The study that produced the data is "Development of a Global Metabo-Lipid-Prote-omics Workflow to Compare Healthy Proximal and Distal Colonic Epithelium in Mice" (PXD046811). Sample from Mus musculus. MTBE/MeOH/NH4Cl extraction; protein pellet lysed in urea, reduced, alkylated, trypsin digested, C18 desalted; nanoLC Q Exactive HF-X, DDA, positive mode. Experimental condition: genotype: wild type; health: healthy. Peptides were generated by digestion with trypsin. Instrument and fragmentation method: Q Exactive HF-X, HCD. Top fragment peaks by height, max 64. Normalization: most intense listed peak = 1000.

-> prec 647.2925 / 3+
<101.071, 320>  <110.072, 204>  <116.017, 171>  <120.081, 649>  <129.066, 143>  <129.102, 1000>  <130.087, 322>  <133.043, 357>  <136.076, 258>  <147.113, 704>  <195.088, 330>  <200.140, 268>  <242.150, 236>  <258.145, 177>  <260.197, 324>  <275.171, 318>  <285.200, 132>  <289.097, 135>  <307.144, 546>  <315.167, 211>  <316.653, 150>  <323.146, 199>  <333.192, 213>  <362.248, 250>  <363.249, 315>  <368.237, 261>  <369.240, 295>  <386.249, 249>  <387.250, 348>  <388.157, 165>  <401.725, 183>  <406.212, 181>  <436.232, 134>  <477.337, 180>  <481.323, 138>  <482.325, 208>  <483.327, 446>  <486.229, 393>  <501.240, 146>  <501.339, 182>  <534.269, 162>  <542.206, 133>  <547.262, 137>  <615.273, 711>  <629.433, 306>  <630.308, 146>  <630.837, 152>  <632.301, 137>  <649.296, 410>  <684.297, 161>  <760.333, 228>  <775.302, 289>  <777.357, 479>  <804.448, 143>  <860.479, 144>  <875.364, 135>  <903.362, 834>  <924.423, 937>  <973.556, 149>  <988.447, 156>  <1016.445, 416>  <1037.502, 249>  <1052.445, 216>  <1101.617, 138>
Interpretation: RDVDEC(cam)QLFQDQVC(cam)K
How sure: secure
Formula: C79H126N24O29S2
Matched intensity: 54%
Backbone bonds with an ion: 11 of 14
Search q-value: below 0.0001
Protein: Latent-transforming growth factor beta-binding protein 4 (Ltbp4, Q8K4G1)
Location: 1294-1308
Precursor neutral mass: 1938.856 Da
Order not shown by the fragments: R1-D4
Annotated peaks: immonium Q at 101.071, immonium F at 120.081, y1-H2O+ at 129.102, y1-NH3+ at 130.087, immonium C(cam) at 133.043, y1+ at 147.113, QL internal at 242.150, C(cam)Q internal at 289.097, y2+ at 307.144, b6++ at 388.157, y3+ at 406.212, b4+ at 486.229, y4+ at 534.269, b5+ at 615.273, y5+ at 649.296, y6-NH3+ at 760.333, b6+ at 775.302, y6+ at 777.357, a7+ at 875.364, b7+ at 903.362, y7+ at 924.423, a8+ at 988.447, b8+ at 1016.445, y8+ at 1037.502